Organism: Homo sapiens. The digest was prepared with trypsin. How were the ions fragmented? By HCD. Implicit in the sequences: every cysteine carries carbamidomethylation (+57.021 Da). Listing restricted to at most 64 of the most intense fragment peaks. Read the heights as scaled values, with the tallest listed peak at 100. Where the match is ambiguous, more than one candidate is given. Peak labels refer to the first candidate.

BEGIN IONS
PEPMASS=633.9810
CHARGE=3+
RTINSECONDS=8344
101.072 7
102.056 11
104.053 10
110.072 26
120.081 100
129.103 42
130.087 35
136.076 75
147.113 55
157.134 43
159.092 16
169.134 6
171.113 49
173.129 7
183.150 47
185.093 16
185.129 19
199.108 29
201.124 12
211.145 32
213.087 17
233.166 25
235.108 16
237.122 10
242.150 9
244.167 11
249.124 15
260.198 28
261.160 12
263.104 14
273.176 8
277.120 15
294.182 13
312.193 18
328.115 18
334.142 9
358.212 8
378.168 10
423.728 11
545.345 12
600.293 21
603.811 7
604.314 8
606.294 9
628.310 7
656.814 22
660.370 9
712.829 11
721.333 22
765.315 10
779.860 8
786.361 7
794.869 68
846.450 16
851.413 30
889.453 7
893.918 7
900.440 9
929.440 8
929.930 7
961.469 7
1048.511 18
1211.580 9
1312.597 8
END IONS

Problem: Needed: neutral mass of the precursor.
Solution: Applying (m/z − 1.00728) × 3 yields 1898.921 Da.

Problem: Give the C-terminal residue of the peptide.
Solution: Residue: lysine (K).

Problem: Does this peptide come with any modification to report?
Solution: None.

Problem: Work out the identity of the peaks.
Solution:
| m/z | ion |
|---|---|
| 147.113 | y1 +K |
| 260.198 | y2 +I |
| 545.345 | y4 +RE |
| 273.176 | y4^2 |
| 660.370 | y5 +D |
| 846.450 | y6 +W |
| 423.728 | y6^2 |
| 961.469 | y7 +D |
| 1048.511 | y8 +S |
| 1211.580 | y9 +Y |
| 606.294 | y9^2 |
| 656.814 | y10^2 +T |
| 721.333 | y11^2 +E |
| 794.869 | y12^2 +F |
| 851.413 | y13^2 +L |
| 600.293 | y14^3 +P |
| 199.108 | b2 +TP |
| 312.193 | b3 +L |
| 129.103 | y1-H2O |
| 130.087 | y1-NH3 |
| 712.829 | y11-NH3^2 |
| 786.361 | y12-NH3^2 |
| 294.182 | b3-H2O |
| 171.113 | a2 |
| 183.150 | internal PL-CO |
| 211.145 | internal PL |
| 233.166 | internal LF-CO |
| 249.124 | internal FE-CO |
| 261.160 | internal LF |
| 277.120 | internal FE |
| 358.212 | internal PLF |
| 378.168 | internal FET |
| 102.056 | imm. E |
| 120.081 | imm. F |
| 136.076 | imm. Y |
| 159.092 | imm. W |

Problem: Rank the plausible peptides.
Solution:
#1 TPLFETYSDWDREIK	confident